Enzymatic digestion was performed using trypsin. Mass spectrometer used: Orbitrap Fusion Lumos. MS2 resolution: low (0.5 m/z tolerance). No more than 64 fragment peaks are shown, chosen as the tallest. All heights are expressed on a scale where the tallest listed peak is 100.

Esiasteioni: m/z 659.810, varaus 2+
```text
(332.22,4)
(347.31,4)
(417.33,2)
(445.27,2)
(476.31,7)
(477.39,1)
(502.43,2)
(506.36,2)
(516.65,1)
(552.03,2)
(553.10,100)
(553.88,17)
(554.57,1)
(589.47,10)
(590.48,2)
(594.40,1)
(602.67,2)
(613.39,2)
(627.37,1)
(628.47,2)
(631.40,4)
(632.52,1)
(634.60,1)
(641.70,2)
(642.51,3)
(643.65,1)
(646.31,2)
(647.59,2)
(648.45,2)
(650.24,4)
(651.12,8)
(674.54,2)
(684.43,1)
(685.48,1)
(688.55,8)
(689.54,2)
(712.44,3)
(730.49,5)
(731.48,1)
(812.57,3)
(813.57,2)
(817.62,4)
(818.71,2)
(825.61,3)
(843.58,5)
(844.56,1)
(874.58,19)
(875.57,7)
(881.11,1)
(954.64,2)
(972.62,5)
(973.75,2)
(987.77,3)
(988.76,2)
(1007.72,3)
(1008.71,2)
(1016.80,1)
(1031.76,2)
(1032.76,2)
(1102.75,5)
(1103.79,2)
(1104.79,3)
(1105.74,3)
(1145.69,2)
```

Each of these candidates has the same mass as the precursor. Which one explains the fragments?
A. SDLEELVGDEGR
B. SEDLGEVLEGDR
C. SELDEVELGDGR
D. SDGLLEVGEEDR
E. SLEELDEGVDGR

B. b and y ions that find a matching peak: 6 for A, 16 for B, 7 for C, 1 for D and 3 for E.

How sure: very high, 99%
Fragment ions:
y3 347.31
y4 476.31
y5 589.47
y6 688.55
y7 817.62
y8 874.58
y9 987.77
y10 1102.75
y10(2+) 552.03
b3 332.22
b6 631.40
b7 730.49
b8 843.58
b9 972.62
b6-H2O 613.39
b7-H2O 712.44
b8-H2O 825.61
a4 417.33
p-H2O(2+) 651.12
y4 13C 477.39
y5 13C 590.48
b6 13C 632.52
y6 13C 689.54
b7 13C 731.48
y7 13C 818.71
b8 13C 844.56
y8 13C 875.57
b9 13C 973.75
y9 13C 988.76
y10 13C 1103.79